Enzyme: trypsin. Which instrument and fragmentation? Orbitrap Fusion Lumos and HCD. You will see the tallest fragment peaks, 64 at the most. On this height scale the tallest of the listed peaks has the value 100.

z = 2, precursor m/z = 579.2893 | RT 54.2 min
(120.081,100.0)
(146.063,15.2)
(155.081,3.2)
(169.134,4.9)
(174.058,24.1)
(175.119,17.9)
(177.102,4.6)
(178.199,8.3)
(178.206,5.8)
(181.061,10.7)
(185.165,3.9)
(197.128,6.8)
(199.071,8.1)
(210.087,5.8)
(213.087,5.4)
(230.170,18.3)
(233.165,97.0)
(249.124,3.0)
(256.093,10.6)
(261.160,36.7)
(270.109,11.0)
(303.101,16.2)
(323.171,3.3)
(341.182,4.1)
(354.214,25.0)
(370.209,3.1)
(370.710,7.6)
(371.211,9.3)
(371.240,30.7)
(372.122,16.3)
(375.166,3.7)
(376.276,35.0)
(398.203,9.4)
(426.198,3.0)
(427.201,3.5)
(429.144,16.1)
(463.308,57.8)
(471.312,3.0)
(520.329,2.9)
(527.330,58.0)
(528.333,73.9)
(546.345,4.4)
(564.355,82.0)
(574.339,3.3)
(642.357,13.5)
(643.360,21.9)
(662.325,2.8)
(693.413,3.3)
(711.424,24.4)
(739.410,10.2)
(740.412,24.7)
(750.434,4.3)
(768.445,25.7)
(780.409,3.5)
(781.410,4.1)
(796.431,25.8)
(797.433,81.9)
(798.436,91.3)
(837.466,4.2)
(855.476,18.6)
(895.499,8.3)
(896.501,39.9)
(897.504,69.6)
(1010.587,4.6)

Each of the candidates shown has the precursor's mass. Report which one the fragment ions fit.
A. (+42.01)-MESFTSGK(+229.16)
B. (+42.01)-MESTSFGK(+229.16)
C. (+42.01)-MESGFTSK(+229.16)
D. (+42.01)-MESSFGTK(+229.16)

Select C ((+42.01)-MESGFTSK(+229.16)). The matched b and y ions number 6 for A, 5 for B, 8 for C and 5 for D.

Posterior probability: 99%
Ion assignments: 120.081 (immonium F); 146.063 (a1+); 174.058 (b1+); 230.170 (intact tag); 303.101 (b2+); 372.122 (b3-H2O+); 376.276 (y1+); 429.144 (b4-H2O+); 463.308 (y2+); 546.345 (y3-H2O+); 564.355 (y3+); 693.413 (y4-H2O+); 711.424 (y4+); 750.434 (y5-H2O+); 768.445 (y5+); 837.466 (y6-H2O+); 855.476 (y6+)